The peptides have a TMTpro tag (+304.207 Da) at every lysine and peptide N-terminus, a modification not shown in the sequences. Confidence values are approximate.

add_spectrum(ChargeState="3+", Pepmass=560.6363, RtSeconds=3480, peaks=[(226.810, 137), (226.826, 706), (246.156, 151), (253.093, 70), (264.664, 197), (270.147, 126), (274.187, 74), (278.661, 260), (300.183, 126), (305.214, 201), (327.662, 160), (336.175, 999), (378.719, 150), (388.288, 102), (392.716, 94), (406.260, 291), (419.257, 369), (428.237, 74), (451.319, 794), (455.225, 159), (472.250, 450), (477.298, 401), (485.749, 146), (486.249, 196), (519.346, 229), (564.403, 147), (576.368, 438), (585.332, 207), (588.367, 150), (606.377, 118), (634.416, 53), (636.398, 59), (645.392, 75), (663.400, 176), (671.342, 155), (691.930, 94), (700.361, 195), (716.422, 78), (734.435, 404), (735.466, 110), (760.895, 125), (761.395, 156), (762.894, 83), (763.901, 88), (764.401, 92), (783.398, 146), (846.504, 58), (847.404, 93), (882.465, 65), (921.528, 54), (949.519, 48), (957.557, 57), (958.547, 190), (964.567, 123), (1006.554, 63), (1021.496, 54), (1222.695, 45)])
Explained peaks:
m/z 246.156: y2
m/z 305.214: cleaved tag
m/z 406.260: b1
m/z 455.225: y4-NH3
m/z 472.250: y4
m/z 519.346: b2
m/z 585.332: y5
m/z 588.367: b3-H2O
m/z 606.377: b3
m/z 700.361: y6
m/z 716.422: b4-H2O
m/z 734.435: b4
m/z 783.398: y7-CH4SO
m/z 847.404: y7
m/z 882.465: y8-CH4SO
Candidates:
1. TLSQVM[+15.9949]DIPEAR - 99%
PTMs: oxidation on M6
Molecular formula: C65[13C]7H123N17[15N]2O24S
Precursor mass error: -0.8 ppm
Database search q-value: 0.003
Source protein: NADH dehydrogenase I chain E (nuoE, Q6MIR6)
Position in protein: 50-61
Observed mass: 1678.887 Da
Order not shown by the fragments: P9-E10, A11-R12
Likely co-fragmented peptide: TAVSSQAGLTPDAGNIK/4 at m/z 560.32, with y1 451.319, b2 477.298, y2 564.403, b3 576.368, b4 663.400, y4 735.466, y6 921.528, b7 949.519

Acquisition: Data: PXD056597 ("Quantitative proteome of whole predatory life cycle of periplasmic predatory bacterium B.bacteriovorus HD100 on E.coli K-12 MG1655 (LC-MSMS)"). Source organism: Bdellovibrio bacteriovorus HD100. The sample: strain: HD100 and K-12 MG1655; material: cell pellet; genotype: wild type; medium: Ca/HEPES buffer. Proteins were subjected to digestion with trypsin. The mass spectrometer was Orbitrap Fusion Lumos.